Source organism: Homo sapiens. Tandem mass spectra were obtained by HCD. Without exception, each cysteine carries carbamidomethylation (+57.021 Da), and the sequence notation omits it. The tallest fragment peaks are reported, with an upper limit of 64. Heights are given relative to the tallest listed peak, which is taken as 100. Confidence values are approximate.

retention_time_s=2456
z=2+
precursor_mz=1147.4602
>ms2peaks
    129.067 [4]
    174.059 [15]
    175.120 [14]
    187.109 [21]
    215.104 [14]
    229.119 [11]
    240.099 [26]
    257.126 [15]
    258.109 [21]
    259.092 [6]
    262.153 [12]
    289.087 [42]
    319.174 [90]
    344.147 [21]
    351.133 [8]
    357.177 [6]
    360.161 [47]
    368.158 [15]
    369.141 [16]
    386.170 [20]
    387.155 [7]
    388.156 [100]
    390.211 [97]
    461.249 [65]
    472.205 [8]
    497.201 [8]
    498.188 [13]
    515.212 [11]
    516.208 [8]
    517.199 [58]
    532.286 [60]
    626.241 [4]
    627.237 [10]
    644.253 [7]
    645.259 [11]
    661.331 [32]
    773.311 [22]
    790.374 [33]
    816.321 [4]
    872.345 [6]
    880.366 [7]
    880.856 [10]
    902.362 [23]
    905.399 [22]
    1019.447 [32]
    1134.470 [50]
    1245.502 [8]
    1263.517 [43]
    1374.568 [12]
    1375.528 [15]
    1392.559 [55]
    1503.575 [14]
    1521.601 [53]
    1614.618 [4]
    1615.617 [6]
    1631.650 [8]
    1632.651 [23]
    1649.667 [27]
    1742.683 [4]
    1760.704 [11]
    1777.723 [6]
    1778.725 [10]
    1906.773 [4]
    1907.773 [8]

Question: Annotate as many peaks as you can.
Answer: 388.156 b3, 390.211 y4, 319.174 y3, 461.249 y5, 532.286 y6, 517.199 b4, 1392.559 y13, 1521.601 y14, 1134.470 y11, 360.161 a3, 1263.517 y12, 289.087 b2, 790.374 y8, 1019.447 y10, 661.331 y7, 1649.667 y15, 240.099 int. EQ-H2O, 902.362 b7, 905.399 y9, 773.311 b6, 344.147 int. DVE, 258.109 int. EQ, 187.109 int. DV-CO, 386.170 int. EQQ, 369.141 int. QEE-H2O, 368.158 int. EQQ-H2O, 174.059 b1, 1375.528 y13-NH3, 257.126 int. QQ, 175.120 y1, 215.104 int. DV, 262.153 y2, 515.212 int. EQQE, 645.259 b5, 229.119 int. VE, 1760.704 y16-NH3, 880.856 y16-NH3^2+, 1778.725 y16 isotope, 1907.773 y17 isotope, 1245.502 y12-H2O, 1631.650 y15-H2O, 472.205 int. DVEQ, 387.155 int. QEE, 880.366 y16-H2O^2+, 1777.723 y16, 259.092 int. EE, 357.177 int. VEQ, 1906.773 y17, 129.067 int. AG

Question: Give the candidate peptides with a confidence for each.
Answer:
1) [Acetyl]-MDVEQQEEEDNDEEAAAGSR - 99%

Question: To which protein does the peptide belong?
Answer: BLOC-1-related complex subunit 6 (BORCS6, Q96GS4), residues 135 to 154.

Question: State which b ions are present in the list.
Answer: b1, b2, b3, b4, b5, b6 and b7.

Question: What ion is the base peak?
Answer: Peak m/z 388.156 -> b3: the first 3 residues (MDV), charge 1+.

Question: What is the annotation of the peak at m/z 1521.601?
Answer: Identity of m/z 1521.601: y14 - the last 14 residues (EEEDNDEEAAAGSR), charge 1+.